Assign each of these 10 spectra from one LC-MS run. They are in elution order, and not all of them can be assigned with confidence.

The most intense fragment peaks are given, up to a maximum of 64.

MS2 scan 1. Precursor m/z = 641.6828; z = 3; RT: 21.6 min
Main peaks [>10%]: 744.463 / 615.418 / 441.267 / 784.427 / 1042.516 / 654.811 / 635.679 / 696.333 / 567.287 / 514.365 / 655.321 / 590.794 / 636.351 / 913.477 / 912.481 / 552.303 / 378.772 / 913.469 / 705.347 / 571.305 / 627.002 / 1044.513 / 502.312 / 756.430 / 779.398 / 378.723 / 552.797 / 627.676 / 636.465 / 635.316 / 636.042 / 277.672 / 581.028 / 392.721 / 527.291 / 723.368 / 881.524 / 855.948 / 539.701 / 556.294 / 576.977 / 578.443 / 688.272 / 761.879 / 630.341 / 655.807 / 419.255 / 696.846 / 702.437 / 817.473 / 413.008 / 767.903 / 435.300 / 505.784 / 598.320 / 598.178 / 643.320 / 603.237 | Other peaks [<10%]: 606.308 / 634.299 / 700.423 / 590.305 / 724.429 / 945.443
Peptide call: TLREQGVEEHETLLLR, highly likely
Modifications: none; Theoretical neutral mass: 1922.0221 Da; Bond coverage: 7 of 15; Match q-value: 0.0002
Matched peaks:
514.37 → y4
615.42 → y5
744.46 → y6
881.52 → y7
441.27 → y7²⁺
505.78 → y8²⁺
784.43 → b7
392.72 → b7²⁺
913.48 → b8
1042.52 → b9
654.81 → b11²⁺
705.35 → b12²⁺
761.88 → b13²⁺
767.90 → y13-H2O²⁺
696.33 → b12-H2O²⁺
635.68 → precursor-H2O³⁺
527.29 → internal LREQ

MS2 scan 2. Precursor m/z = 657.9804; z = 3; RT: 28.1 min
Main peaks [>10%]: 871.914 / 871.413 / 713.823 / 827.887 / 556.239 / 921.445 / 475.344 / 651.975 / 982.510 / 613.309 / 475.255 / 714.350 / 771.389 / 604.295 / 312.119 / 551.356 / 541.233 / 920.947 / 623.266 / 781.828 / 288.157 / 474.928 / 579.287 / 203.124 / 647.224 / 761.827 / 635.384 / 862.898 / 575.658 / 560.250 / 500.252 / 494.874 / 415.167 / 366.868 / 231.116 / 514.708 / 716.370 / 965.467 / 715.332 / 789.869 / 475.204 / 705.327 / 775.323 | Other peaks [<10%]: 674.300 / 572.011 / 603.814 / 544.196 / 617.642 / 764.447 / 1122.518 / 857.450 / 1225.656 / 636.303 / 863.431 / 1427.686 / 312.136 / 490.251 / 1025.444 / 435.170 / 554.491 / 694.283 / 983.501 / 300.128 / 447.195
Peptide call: MVSDINSGWQHLEQAEK, highly likely
Modifications: none; Theoretical neutral mass: 1970.9156 Da; Bond coverage: 7 of 16; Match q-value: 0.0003
Matched peaks:
475.26 → y4
604.30 → y5
982.51 → y8
613.31 → y10²⁺
827.89 → y14²⁺
871.41 → y15²⁺
920.95 → y16²⁺
231.12 → b2
965.47 → y8-NH3
705.33 → y12-NH3²⁺
862.90 → y15-NH3²⁺
415.17 → b4-H2O
203.12 → a2
651.98 → precursor-H2O³⁺
871.91 → y15²⁺ isotope
921.45 → y16²⁺ isotope

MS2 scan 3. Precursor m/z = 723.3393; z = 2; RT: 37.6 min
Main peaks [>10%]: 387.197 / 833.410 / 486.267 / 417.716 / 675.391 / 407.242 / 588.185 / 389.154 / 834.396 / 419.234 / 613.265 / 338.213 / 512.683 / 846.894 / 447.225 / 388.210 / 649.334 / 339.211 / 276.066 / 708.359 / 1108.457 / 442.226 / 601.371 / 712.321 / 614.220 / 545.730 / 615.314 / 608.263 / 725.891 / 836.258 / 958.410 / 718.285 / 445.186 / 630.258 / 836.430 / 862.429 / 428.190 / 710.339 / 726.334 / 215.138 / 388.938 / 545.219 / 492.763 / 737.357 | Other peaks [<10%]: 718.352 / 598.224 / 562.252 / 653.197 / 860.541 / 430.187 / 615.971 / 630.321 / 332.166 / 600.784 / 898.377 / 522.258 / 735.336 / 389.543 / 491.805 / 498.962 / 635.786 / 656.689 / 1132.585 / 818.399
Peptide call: (pyro)-QLIC(cam)DPSYVPDR, highly likely
Modifications: cyclisation to pyroglutamate on the N-terminus and carbamidomethylation on C4; Theoretical neutral mass: 1444.6657 Da; Bond coverage: 5 of 11; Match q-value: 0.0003
Matched peaks:
387.20 → y3
486.27 → y4
649.33 → y5
833.41 → y7
1108.46 → y9
338.21 → b3
613.27 → b5
718.35 → y6-H2O
545.73 → y9-H2O²⁺
447.23 → internal PSYV

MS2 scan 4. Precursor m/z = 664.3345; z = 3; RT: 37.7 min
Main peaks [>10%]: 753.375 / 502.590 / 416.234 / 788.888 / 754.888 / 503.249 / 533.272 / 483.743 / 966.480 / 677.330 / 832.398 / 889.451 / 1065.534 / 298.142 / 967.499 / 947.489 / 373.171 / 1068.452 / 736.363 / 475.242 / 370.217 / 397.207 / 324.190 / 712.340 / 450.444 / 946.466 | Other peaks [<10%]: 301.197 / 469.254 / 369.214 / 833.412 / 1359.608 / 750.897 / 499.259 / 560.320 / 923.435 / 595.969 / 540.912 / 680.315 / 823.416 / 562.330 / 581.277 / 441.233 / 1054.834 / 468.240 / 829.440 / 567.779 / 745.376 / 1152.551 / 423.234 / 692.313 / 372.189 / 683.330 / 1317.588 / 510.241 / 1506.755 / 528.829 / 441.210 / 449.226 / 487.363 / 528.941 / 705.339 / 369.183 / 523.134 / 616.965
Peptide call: VDLSAPEVDVHGPDWNLK, highly likely
Modifications: none; Theoretical neutral mass: 1989.9796 Da; Bond coverage: 8 of 17; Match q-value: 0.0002
Matched peaks:
560.32 → y4
966.48 → y8
483.74 → y8²⁺
1065.53 → y9
533.27 → y9²⁺
753.38 → y13²⁺
788.89 → y14²⁺
832.40 → y15²⁺
946.47 → y17²⁺
712.34 → b7
823.42 → y15-H2O²⁺
397.21 → b4-H2O
468.24 → b5-H2O
298.14 → internal APE
369.21 → internal LSAP

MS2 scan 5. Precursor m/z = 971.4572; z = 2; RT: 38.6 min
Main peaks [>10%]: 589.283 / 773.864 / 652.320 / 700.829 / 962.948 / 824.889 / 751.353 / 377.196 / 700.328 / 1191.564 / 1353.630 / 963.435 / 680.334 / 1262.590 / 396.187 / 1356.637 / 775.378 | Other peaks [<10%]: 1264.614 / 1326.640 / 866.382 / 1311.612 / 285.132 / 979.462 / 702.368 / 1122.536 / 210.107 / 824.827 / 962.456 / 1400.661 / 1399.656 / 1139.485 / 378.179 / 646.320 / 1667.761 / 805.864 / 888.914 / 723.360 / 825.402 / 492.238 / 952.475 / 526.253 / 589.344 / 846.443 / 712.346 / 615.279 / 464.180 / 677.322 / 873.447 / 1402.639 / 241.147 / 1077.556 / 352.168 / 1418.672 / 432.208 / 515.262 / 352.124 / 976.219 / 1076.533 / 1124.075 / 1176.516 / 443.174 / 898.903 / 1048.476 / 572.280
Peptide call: FFTFHADIC(cam)TLPDTEK, almost certain
Modifications: carbamidomethylation on C9; Theoretical neutral mass: 1940.8979 Da; Bond coverage: 11 of 15; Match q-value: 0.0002
Matched peaks:
377.20 → y3
492.24 → y4
589.28 → y5
702.37 → y6
963.44 → y8
1076.53 → y9
1191.56 → y10
1262.59 → y11
1399.66 → y12
700.33 → y12²⁺
773.86 → y13²⁺
396.19 → b3
751.35 → b6
866.38 → b7
979.46 → b8
1139.49 → b9
1353.63 → b11
677.32 → b11²⁺
888.91 → y15-H2O²⁺
378.18 → b3-H2O
824.89 → b14-H2O²⁺
723.36 → a6
962.46 → precursor-H2O²⁺
962.95 → precursor-NH3²⁺
285.13 → internal FH
443.17 → internal PDTE
700.83 → y12²⁺ isotope
1400.66 → y12 isotope

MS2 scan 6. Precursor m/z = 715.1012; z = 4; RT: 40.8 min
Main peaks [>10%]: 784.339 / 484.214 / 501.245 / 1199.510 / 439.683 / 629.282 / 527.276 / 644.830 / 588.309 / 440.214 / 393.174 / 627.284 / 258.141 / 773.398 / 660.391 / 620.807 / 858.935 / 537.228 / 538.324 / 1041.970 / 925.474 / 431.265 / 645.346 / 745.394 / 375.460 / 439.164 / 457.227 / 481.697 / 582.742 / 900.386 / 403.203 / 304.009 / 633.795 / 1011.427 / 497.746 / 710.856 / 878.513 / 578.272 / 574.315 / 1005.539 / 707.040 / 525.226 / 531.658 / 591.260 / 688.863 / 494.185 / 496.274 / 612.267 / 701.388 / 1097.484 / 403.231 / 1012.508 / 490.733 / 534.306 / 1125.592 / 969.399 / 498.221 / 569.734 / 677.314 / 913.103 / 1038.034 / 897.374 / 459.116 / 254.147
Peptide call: NWRDPDQTEGLGLSYLSSHIANVER, highly likely
Modifications: none; Theoretical neutral mass: 2856.3791 Da; Bond coverage: 10 of 24; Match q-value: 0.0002
Matched peaks:
403.23 → y3
588.31 → y5
701.39 → y6
925.47 → y8
1012.51 → y9
1125.59 → y10
644.83 → y11²⁺
773.40 → y14²⁺
457.23 → b3
784.34 → b6
498.22 → b8-H2O²⁺
258.14 → internal GLS
484.21 → internal RDPD

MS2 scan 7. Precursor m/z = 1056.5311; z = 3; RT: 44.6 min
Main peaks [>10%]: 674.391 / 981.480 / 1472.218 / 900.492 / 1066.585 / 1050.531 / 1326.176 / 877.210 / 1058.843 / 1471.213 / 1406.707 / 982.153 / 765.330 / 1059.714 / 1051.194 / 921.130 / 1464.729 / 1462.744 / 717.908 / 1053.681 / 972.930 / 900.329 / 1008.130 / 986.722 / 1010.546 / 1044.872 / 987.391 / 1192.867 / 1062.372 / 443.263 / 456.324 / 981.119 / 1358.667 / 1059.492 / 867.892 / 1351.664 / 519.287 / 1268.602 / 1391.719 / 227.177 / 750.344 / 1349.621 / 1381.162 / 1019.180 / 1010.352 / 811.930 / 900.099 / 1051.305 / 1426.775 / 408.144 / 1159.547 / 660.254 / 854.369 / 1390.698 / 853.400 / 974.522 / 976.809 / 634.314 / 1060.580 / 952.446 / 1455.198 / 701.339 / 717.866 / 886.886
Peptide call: IIYEDDQC(cam)LAFHDISPQAPTHFLVIPK, highly likely
Modifications: carbamidomethylation on C8; Theoretical neutral mass: 3166.5798 Da; Bond coverage: 8 of 26; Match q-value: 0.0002
Matched peaks:
456.32 → y4
674.39 → y12²⁺
717.91 → y13²⁺
900.49 → y16²⁺
1471.21 → y25²⁺
227.18 → b2
519.29 → b4
634.31 → b5
1462.74 → b25²⁺
1381.16 → y24-NH3²⁺
1050.53 → precursor-H2O³⁺
408.14 → internal YED

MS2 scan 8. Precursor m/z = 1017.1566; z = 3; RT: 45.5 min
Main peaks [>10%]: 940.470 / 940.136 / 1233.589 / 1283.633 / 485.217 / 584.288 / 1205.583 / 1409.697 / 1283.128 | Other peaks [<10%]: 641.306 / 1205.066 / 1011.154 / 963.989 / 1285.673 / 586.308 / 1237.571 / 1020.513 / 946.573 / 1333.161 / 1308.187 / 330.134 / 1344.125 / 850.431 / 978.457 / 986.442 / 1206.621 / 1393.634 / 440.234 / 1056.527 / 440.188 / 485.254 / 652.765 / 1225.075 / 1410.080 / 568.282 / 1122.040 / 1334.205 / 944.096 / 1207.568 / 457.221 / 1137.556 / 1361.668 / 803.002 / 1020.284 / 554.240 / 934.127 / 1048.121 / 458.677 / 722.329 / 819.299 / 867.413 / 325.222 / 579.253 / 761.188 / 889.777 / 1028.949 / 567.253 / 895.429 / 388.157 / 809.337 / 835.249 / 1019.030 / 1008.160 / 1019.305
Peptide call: C(cam)APGVVGPAEADIDFDIIRNDNDTFTVK, about even
Matched peaks:
1056.53 → y18²⁺
1205.07 → y21²⁺
1233.59 → y22²⁺
1283.13 → y23²⁺
1409.70 → y26²⁺
940.14 → y26³⁺
485.22 → b5
584.29 → b6
641.31 → b7
1237.57 → b13
1225.08 → y22-NH3²⁺
1393.63 → b26-H2O²⁺
457.22 → a5
1011.15 → precursor-H2O³⁺
940.47 → y26³⁺ isotope
1283.63 → y23²⁺ isotope

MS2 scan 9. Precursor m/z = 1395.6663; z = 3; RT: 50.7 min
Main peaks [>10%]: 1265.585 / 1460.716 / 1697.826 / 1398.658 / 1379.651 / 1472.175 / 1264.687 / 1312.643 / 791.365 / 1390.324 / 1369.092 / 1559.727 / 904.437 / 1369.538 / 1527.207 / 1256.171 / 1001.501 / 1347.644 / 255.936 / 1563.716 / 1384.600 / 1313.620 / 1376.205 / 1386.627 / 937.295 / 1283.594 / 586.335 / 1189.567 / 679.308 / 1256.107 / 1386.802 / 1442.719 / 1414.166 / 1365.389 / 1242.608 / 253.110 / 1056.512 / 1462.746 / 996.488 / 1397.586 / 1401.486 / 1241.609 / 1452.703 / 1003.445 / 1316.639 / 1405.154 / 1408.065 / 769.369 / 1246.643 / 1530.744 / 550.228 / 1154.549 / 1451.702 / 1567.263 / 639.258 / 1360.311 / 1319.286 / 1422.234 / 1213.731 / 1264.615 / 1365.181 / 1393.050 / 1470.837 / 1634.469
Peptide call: SYPDSQLDILIDQGKEDEFLSDGQLLPDNFIAAC(cam)TEK, about even
Matched peaks:
679.31 → y6
1265.59 → y11
996.49 → y18²⁺
1527.21 → y27²⁺
1697.83 → y30²⁺
791.37 → b7
1283.59 → b23²⁺
1347.64 → b24²⁺
1460.72 → b26²⁺
1451.70 → b26-H2O²⁺

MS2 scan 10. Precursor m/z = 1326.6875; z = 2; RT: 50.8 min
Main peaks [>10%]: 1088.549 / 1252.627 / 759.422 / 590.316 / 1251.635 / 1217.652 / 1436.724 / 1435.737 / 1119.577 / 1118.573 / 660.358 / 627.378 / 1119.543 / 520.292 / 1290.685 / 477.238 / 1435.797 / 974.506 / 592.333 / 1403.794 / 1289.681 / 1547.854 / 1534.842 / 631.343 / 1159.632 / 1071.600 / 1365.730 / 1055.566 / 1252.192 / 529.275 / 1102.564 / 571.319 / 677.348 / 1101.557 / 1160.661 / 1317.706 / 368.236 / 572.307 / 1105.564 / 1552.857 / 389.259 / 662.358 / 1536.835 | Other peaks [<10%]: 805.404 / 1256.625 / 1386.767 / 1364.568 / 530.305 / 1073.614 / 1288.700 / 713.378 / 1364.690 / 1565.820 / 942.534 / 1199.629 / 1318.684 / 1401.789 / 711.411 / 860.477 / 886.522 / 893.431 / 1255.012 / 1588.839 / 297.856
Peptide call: LAYEISLQEAVAIYGGNTPAAMLTR, almost certain
Modifications: none; Theoretical neutral mass: 2651.3629 Da; Bond coverage: 13 of 24; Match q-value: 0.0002
Matched peaks:
520.29 → y4
662.36 → y6
759.42 → y7
860.48 → y8
974.51 → y9
1088.55 → y11
1251.64 → y12
1364.69 → y13
1435.74 → y14
477.24 → b4
590.32 → b5
677.35 → b6
1118.57 → b10
1217.65 → b11
1288.70 → b12
1401.79 → b13
1588.84 → y16-NH3
572.31 → b5-H2O
1101.56 → b10-NH3
1199.63 → b11-H2O
1317.71 → precursor-H2O²⁺
1102.56 → b10-NH3 isotope
1119.58 → b10 isotope

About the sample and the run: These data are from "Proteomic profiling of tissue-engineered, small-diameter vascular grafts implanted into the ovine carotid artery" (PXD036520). Sample from Ovis aries. Digestion was done with trypsin. These spectra were measured on timsTOF Pro.